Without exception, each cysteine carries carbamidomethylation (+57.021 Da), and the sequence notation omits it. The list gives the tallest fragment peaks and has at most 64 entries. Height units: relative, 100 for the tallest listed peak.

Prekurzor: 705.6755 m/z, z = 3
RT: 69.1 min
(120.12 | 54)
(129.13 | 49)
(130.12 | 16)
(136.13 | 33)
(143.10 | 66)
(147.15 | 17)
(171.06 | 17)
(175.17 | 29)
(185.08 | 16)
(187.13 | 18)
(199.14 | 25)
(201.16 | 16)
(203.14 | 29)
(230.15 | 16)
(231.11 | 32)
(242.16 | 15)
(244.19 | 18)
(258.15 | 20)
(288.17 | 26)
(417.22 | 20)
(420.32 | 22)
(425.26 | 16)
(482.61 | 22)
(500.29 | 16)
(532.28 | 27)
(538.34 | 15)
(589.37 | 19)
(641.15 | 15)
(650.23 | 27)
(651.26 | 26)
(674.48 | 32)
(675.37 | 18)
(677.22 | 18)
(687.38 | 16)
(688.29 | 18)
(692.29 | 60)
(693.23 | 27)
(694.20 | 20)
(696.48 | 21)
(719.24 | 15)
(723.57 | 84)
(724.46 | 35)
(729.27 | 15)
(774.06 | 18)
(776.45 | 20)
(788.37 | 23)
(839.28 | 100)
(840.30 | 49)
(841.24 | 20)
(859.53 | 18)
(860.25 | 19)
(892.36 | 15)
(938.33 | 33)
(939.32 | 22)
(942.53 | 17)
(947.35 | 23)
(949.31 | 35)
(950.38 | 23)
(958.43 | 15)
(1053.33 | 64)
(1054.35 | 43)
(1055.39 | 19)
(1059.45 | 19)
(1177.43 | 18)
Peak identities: 175.17 is y1 +R, 288.17 is y2 +I, 417.22 is y3 +E, 532.28 is y4 +D, 692.29 is y5 +C, 839.28 is y6 +F, 420.32 is y6++, 938.33 is y7 +V, 1053.33 is y8 +D, 231.11 is b2 +TE, 729.27 is b6, 892.36 is b7 +Y, 949.31 is b8 +G, 1177.43 is b10 +ID, 589.37 is b10++, 203.14 is a2, 120.12 is imm F, 136.13 is imm Y, 693.23 is y5 iso1, 840.30 is y6 iso1, 939.32 is y7 iso1, 950.38 is b8 iso1, 1054.35 is y8 iso1
First choice: TELKEQYGIDVFCDEIR
Estimated probability: 0.99
Modified residues: only the fixed ones
Theoretical neutral mass: 2113.9990 Da
Precursor mass error: +2.7 ppm
Cleavages seen: 12 of 16
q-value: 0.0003
Protein: MD-2-related lipid-recognition domain-containing protein (A0A913XPE1)
Location: 129-145
Protein's organism: Exaiptasia diaphana
Neutral mass: 2114.005 Da

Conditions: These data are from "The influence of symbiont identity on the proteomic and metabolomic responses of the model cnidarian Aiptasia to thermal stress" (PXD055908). The biological source of the sample is Exaiptasia diaphana. Recorded for this sample: material: host tissue fraction (symbionts removed). Proteins were cut into peptides with trypsin. Spectra were recorded on Orbitrap Fusion Lumos using HCD fragmentation. Expect fragment mass errors of up to 0.5 m/z.